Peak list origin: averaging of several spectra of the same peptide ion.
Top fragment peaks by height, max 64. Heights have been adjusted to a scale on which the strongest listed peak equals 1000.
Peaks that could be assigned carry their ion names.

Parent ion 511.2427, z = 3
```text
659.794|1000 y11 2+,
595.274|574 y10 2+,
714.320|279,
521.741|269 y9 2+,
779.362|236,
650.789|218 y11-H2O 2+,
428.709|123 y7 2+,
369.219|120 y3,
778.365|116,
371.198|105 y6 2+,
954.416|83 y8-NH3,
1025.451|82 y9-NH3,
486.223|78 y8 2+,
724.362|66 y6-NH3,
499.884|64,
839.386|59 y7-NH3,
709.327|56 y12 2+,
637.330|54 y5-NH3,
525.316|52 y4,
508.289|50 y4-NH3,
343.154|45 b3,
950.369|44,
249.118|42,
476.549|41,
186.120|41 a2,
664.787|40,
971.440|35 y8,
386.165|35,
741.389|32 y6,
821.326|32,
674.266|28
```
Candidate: NVEFADDSERPPR, probability 99%
Backbone bonds with an ion: 9 of 12
Residues whose order the peaks leave open: S8-E9, P11-R13

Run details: Biological source: Zea mays. Acquired with CID fragmentation.